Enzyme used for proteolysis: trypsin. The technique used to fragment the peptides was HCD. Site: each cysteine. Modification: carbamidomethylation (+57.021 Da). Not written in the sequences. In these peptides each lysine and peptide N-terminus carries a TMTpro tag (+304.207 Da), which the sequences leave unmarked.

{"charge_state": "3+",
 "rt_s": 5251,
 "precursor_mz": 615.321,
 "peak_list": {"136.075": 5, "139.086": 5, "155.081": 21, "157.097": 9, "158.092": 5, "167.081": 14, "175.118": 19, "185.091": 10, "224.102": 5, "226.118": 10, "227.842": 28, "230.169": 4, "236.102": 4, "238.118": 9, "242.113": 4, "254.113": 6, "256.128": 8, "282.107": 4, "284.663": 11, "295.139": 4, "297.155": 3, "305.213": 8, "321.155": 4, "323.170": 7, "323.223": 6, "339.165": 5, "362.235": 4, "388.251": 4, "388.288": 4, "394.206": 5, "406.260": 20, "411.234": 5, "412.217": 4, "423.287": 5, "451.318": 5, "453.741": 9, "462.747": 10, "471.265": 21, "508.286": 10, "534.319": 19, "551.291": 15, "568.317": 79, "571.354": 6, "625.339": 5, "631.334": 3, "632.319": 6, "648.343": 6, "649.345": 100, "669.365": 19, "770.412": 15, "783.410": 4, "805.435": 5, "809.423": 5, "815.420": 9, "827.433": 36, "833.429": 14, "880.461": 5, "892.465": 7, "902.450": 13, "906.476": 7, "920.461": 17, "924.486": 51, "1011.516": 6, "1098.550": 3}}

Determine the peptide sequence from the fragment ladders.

Since the precursor at m/z 615.321 has charge 3+, its neutral mass is 1842.941 Da.

y series, reading in from the C-terminus, initial value water plus a proton (19.018):
y1 175.118: +156.100 = R
y 471.265: +296.147 = a gap (residues unknown)
y 568.317: +97.052 = P
y 669.365: +101.048 = T
y 770.412: +101.047 = T
y 827.433: +57.021 = G
y 924.486: +97.053 = P
y 1011.516: +87.030 = S
y 1098.550: +87.034 = S
MH+ - last y ion: 745.40 = a gap (residues unknown)

b series, reading in from the N-terminus, initial value a proton (1.007):
b1 406.260: +405.253 = T with the terminal +304.21
b2 534.319: +128.059 = Q
b3 649.345: +115.026 = D
b5 833.429: +184.084 = perhaps P + S (order unknown)
b6 920.461: +87.032 = S

Joining the ladders at b 649.345 and y 1098.550: 97.06 = P

That gives TQDPSSPGTTP{296.147}R; these steps do not settle the rest.

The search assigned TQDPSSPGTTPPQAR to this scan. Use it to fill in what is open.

296.147 = PQA (calculated 296.148)
Peptide mass: 1842.940 Da (calculated).

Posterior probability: 0.99
Assignments: 155.081: int(PG) | 157.097: int(PS-CO) | 158.092: y1-NH3 | 167.081: int(PS-H2O) | 175.118: y1 | 185.091: int(PS) | 224.102: int(SPG-H2O) | 226.118: int(PQ) | 238.118: int(PGT-H2O) | 242.113: int(SPG) | 256.128: int(PGT) | 284.663: y5++ | 297.155: int(PQA) | 305.213: cleaved tag | 323.170: int(PPQ) | 394.206: int(PPQA) | 406.260: b1 | 453.741: y9-H2O++ | 462.747: y9++ | 471.265: y4 | 534.319: b2 | 551.291: y5-NH3 | 568.317: y5 | 631.334: b3-H2O | 632.319: b3-NH3 | 649.345: b3 | 669.365: y6 | 770.412: y7 | 805.435: a5 | 809.423: y8-H2O | 815.420: b5-H2O | 827.433: y8 | 833.429: b5 | 892.465: a6 | 902.450: b6-H2O | 906.476: y9-H2O | 920.461: b6 | 924.486: y9 | 1011.516: y10 | 1098.550: y11